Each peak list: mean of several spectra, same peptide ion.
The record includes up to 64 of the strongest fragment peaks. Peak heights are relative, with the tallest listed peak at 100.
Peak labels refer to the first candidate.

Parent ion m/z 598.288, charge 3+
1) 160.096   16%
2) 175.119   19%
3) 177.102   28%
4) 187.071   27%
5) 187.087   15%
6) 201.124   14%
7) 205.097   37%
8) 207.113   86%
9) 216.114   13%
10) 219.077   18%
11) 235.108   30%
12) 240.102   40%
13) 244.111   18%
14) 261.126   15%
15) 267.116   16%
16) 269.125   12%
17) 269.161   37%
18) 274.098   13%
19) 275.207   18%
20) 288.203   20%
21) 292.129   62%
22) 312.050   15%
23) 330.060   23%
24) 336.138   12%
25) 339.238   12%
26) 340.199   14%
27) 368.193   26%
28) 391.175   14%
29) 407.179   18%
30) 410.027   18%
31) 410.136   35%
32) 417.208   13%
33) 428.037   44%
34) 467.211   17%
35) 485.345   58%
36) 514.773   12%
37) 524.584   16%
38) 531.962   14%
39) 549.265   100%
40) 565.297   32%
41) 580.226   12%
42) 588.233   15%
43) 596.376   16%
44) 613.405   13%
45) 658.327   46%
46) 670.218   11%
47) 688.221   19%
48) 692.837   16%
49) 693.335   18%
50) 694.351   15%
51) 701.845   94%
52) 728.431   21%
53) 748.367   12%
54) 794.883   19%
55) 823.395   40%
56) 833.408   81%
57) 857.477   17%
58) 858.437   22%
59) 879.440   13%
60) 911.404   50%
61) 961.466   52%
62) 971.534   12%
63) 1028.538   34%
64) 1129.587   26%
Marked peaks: 177.102: a2, 187.087: b2-H2O, 205.097: b2, 275.207: y2, 339.238: internal-PLK, 391.175: b3, 485.345: y4, 514.773: y9++, 549.265: y15+++, 565.297: y10++, 596.376: y5-NH3, 613.405: y5, 658.327: y12++, 692.837: y13-H2O++, 693.335: y13-NH3++, 701.845: y13++, 728.431: y6, 794.883: y14++, 823.395: y15++, 857.477: y7, 1028.538: y9, 1129.587: y10
Proposed sequence: FGWSGETGNEDQPLKK
ID confidence: 99%
Modifications: none | Chemical formula: C79H117N21O27 | Backbone bonds with an ion: 11 of 15 | Protein's organism: Escherichia coli | Residues whose order the peaks leave open: G5-E6, G8-N9, P13-L14

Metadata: Source organism: Escherichia coli. Fragmentation = HCD.